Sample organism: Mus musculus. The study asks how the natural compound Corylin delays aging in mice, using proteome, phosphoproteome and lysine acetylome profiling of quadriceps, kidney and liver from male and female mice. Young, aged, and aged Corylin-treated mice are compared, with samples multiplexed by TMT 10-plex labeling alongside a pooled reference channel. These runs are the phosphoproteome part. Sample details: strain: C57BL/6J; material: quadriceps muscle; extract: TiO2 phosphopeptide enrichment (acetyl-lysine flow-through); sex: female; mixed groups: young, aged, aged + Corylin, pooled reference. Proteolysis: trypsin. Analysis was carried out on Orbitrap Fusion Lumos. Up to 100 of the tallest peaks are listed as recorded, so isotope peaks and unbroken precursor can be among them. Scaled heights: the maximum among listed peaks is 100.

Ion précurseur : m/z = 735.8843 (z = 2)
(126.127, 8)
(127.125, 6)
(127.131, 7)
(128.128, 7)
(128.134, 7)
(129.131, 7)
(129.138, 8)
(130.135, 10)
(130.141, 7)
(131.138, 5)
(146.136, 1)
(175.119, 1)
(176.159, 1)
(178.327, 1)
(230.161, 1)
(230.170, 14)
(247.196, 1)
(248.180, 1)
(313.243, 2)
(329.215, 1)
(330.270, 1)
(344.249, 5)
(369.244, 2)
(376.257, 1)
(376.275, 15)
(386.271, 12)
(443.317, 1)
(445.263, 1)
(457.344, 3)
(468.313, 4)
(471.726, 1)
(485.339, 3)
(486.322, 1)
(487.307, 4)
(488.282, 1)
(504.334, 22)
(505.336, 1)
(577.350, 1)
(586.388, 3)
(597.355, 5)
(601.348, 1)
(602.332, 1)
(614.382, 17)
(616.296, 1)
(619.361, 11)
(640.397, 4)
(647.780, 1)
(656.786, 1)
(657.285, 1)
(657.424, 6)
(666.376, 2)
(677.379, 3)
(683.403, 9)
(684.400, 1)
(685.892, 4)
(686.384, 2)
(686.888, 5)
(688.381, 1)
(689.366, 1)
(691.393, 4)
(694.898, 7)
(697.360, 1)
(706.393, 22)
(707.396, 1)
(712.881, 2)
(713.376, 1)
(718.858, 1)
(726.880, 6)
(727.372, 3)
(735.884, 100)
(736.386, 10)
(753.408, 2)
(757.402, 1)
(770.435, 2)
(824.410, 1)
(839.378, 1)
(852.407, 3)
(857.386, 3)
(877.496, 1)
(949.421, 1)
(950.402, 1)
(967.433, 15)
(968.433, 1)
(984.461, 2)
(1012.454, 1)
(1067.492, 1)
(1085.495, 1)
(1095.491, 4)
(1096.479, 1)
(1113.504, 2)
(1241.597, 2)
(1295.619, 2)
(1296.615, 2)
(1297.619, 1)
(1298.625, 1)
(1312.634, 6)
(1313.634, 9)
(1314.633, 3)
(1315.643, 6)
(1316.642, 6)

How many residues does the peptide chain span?
Peptide length = 8 residues.

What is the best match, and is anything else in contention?
[TMT6plex]-RVEC[Trioxidation]SDQK[TMT6plex] 90%

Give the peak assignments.
735.884 → precursor++
706.393 → y4+
504.334 → y2+
614.382 → b3+
376.275 → y1+
967.433 → b6+
230.170 → whole tag
386.271 → b1+
619.361 → y3+
130.135 → reporter
736.386 → precursor++ iso1
129.138 → reporter
126.127 → reporter
129.131 → reporter
127.131 → reporter
128.128 → reporter
128.134 → reporter
130.141 → reporter
127.125 → reporter
726.880 → precursor-H2O++
597.355 → b3-NH3+
131.138 → reporter
487.307 → y2-NH3+
1095.491 → b7+
468.313 → b2-NH3+
586.388 → a3+
485.339 → b2+
857.386 → y5+
852.407 → b5+
457.344 → a2+
727.372 → precursor-NH3++
707.396 → y4+ iso1
968.433 → b6+ iso1
688.381 → y4-H2O+
486.322 → y2-H2O+
839.378 → y5-H2O+
1085.495 → y7+
689.366 → y4-NH3+
1067.492 → y7-H2O+
601.348 → y3-H2O+
602.332 → y3-NH3+
824.410 → a5+
949.421 → b6-H2O+
950.402 → b6-NH3+
505.336 → y2+ iso1

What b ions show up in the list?
b1, b2, b3, b5, b6 and b7.

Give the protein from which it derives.
Tripartite motif-containing protein 72 (Trim72, Q1XH17), residues 310 to 317.

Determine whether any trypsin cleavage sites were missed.
1 left uncut: after R1.

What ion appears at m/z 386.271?
m/z: 386.271 | Ion: b1+ | Description: the first residue (R), charge 1+